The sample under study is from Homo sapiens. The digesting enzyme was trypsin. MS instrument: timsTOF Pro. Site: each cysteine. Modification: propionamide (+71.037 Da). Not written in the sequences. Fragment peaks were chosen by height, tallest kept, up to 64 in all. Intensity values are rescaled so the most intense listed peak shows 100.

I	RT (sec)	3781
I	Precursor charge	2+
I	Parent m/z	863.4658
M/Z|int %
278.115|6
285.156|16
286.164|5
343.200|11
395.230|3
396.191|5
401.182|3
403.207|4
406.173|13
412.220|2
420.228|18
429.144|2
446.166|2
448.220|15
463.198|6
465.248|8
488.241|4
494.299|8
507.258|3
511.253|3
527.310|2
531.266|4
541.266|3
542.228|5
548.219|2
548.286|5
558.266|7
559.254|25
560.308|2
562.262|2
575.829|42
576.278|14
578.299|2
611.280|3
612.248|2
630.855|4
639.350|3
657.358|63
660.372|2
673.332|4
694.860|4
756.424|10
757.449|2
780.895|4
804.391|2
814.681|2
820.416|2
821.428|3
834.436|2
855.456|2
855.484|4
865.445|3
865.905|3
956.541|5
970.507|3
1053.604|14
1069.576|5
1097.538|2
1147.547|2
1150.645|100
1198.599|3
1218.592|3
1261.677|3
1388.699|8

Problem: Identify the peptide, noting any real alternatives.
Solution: GINYQPPTVVPGGDLAK
Confidence: high

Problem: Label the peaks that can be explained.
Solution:
278.115: int(NY)
285.156: b3
395.230: int(PPTV)
406.173: int(NYQ)
420.228: a4
448.220: b4
494.299: int(PPTVV)
511.253: int(PGGDLA)
527.310: y11^2+
548.286: a5
558.266: b5-H2O
559.254: b5-NH3
560.308: y6
575.829: y12^2+
576.278: b5
630.855: y13-H2O^2+
639.350: y7-H2O
657.358: y7
673.332: b6
756.424: y8
855.484: y9
956.541: y10
970.507: b9
1053.604: y11
1069.576: b10
1150.645: y12
1261.677: y13-NH3

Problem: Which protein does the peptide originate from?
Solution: Tubulin alpha-1A chain (TUBA1A, Q71U36), residues 354 to 370; number of other genes with the same peptide: 6.

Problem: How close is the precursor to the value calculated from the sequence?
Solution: The error is +4.2 ppm, given a calculated m/z of 863.4621.

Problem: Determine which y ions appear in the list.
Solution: y6, y7, y8, y9, y10, y11 and y12.